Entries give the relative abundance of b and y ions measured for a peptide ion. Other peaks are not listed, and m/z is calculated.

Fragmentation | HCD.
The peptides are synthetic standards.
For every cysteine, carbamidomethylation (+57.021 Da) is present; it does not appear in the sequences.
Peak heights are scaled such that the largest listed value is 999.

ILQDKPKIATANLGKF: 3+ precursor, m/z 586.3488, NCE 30
166.086 760 y1
227.175 635 b2
294.181 296 y2
325.187 150 y6++
351.203 287 y3
355.234 102 b3
464.287 155 y4
468.797 76 b8++
470.261 69 b4
504.316 88 b9++
578.330 274 y5
580.345 274 y11++
644.393 205 y12++
647.380 77 b12++
649.367 88 y6
701.906 330 y13++
732.433 83 b14++
750.414 360 y7
765.936 999 y14++
796.480 71 b15++
821.452 371 y8
822.478 795 y15++
823.504 422 b7
934.536 111 y9
1159.683 216 y11

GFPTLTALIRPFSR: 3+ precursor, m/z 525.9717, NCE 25
175.119 8 y1
205.097 92 b2
302.150 6 b3
388.232 4 y6++
444.774 9 y7++
480.293 26 y8++
506.272 10 y4
530.817 112 y9++
587.359 196 y10++
637.883 253 y11++
686.409 999 y12++

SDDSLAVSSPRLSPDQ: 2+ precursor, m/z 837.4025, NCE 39
147.076 149 y1
203.066 671 b2
262.103 156 y2
318.093 517 b3
359.156 330 y3
405.125 311 b4
446.188 141 y4
518.209 81 b5
589.246 69 b6
715.373 25 y6
812.426 331 y7
899.458 267 y8
986.490 999 y9
1085.559 610 y10
1115.533 20 b11
1156.596 666 y11
1228.617 17 b12
1269.680 86 y12
1315.649 21 b13
1356.712 26 y13

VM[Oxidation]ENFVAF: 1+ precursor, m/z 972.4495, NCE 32
166.086 562 y1
237.123 61 y2
247.111 778 b2
376.154 427 b3
490.197 540 b4
637.265 999 b5
726.346 59 y6
736.333 153 b6
807.371 61 b7

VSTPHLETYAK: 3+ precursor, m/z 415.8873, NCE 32
147.113 389 y1
187.108 100 b2
218.150 290 y2
381.213 126 y3
431.227 994 y7++
433.224 9 b8++
479.753 999 y8++
482.261 211 y4
522.267 13 b5
530.277 30 y9++
573.793 45 y10++
611.304 310 y5
724.388 726 y6
861.446 341 y7
865.441 15 b8
958.499 305 y8

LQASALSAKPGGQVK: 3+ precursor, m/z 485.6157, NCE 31
147.113 292 y1
242.150 467 b2
246.181 50 y2
293.171 58 y6++
313.187 62 b3
436.253 141 y9++
488.283 46 y5
492.795 198 y10++
528.314 111 y11++
571.830 315 y12++
585.336 687 y6
607.349 999 y13++
671.372 189 b7
671.378 189 y14++
713.430 95 y7
784.468 157 y8
871.500 313 y9
984.584 42 y10

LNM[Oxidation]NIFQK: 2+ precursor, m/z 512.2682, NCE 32
147.113 999 y1
275.171 529 y2
489.213 297 b4
535.324 270 y4
602.297 41 b5
749.365 407 b6
877.424 119 b7

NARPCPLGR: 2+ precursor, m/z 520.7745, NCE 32
175.119 350 y1
186.087 149 b2
232.140 56 y2
300.140 58 b5++
342.188 330 b3
348.666 45 b6++
350.184 159 y6++
428.235 62 y7++
433.719 22 b8++
442.277 135 y4
463.753 73 y8++
599.272 244 b5
602.308 43 y5
699.361 999 y6
809.409 184 b7
866.430 242 b8

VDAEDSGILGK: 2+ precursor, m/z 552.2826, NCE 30
147.113 999 y1
204.134 356 y2
215.103 938 b2
244.166 142 y5++
286.140 232 b3
317.218 244 y3
574.356 260 y6
689.383 679 y7
818.425 508 y8
889.463 886 y9
1004.490 615 y10